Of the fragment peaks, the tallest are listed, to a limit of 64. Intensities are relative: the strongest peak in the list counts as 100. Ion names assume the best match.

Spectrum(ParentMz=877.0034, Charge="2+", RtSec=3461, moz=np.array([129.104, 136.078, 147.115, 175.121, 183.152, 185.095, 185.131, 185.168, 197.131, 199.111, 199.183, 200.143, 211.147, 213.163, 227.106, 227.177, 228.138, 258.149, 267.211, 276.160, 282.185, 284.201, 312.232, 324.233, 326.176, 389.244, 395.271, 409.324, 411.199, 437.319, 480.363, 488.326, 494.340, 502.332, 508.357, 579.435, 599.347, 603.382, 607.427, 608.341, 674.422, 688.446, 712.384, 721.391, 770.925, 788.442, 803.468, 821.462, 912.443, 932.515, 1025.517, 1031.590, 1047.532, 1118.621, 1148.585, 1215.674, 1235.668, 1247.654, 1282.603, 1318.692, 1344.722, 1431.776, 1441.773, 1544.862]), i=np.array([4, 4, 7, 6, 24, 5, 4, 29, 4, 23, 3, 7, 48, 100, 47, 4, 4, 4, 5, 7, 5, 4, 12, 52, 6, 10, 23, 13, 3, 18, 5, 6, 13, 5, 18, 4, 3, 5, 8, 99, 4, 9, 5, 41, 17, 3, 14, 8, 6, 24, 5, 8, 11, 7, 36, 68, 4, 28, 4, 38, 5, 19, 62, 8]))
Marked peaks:
y1 +R: 175.121
y4 +SIL: 488.326
y6 +TV: 688.446
y7 +D: 803.468
y8 +E: 932.515
y9 +V: 1031.590
y10 +S: 1118.621
y11 +P: 1215.674
y11 2+: 608.341
y12 +E: 1344.722
y13 +P: 1441.773
y13 2+: 721.391
y14 2+ +V: 770.925
b2 +VL: 213.163
b3 +V: 312.232
y13-H2O 2+: 712.384
a2: 185.168
internal-PS: 185.095
internal-VP: 197.131
internal-PE-CO: 199.111
internal-IL-CO: 199.183
internal-PE: 227.106
internal-IL: 227.177
internal-VPE: 326.176
Candidate: VLVPEPSVEDTVSILR
ID confidence: confident
Molecular formula: C78H133N19O26 | Monoisotopic mass: 1751.9669 Da | Error: +14.4 ppm | Matched intensity: 56% | Bond coverage: 11 of 15 | Organism: Brochothrix thermosphacta | Order not fixed by the main ion series: V1-L2, T11-V12, S13-L15

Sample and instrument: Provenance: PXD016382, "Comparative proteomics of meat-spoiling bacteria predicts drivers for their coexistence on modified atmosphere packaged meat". enzyme=trypsin. The spectra come from Q Exactive HF-X, and fragmentation was by HCD.